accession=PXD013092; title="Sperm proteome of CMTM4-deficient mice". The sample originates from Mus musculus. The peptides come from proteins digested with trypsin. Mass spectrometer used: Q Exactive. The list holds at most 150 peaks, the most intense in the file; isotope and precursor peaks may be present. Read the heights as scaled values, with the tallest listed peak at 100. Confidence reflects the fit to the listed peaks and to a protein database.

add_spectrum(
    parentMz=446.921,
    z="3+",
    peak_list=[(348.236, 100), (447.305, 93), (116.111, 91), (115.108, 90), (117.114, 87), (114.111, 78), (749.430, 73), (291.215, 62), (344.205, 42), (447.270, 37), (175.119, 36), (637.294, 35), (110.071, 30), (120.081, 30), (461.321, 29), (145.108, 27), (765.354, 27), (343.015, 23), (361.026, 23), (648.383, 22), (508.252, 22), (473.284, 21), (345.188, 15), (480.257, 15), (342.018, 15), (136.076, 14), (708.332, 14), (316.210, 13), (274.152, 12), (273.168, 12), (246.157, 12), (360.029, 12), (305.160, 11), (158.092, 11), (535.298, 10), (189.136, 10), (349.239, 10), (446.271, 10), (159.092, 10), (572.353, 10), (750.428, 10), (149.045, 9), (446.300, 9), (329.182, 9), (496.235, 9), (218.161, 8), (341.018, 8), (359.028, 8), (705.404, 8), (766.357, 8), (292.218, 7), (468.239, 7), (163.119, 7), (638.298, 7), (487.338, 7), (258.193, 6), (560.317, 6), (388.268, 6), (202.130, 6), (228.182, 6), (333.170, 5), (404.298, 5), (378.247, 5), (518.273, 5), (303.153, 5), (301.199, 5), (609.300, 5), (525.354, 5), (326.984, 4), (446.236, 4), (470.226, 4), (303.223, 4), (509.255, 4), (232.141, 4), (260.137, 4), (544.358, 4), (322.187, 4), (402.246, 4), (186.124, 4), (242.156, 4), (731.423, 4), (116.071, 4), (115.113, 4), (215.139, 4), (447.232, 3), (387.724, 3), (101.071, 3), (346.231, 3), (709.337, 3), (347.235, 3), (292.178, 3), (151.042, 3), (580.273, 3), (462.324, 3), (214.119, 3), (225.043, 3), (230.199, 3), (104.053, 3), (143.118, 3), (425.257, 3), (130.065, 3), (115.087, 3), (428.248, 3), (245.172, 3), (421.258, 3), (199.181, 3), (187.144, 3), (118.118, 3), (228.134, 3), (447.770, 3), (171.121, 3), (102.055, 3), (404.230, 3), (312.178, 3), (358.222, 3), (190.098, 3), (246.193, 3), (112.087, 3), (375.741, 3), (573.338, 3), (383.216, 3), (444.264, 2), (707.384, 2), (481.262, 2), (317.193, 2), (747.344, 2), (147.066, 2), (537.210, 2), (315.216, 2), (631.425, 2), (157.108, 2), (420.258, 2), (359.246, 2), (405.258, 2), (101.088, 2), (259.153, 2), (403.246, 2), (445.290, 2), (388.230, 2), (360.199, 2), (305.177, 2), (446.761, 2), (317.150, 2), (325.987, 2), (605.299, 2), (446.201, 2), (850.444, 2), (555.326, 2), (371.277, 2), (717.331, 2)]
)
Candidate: [iTRAQ4plex]-EAYEAGLIGK[iTRAQ4plex] (very high, 99%)
Mods: an iTRAQ 4-plex tag on the N-terminus and an iTRAQ 4-plex tag on K10
Cleavages seen: 9 of 9
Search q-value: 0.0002
Protein: NADH dehydrogenase [ubiquinone] flavoprotein 1, mitochondrial (Ndufv1, Q91YT0)
Residues: 175-184
Residues whose order the peaks leave open: none
Fragment ions:
348.236  y2
116.111  tag reporter
115.108  tag reporter
117.114  tag reporter
114.111  tag reporter
291.215  y1
637.294  b4
461.321  y3
145.108  intact tag
765.354  b6
508.252  b3
345.188  b2
480.257  a3
136.076  imm(Y)
708.332  b5
274.152  b1
246.157  a1
349.239  y2 iso1
766.357  b6 iso1
292.218  y1 iso1
638.298  b4 iso1
609.300  a4
509.255  b3 iso1
115.113  tag reporter
709.337  b5 iso1
462.324  y3 iso1
118.118  tag reporter iso1
102.055  imm(E)
481.262  a3 iso1
317.193  a2
747.344  b6-H2O
631.425  y5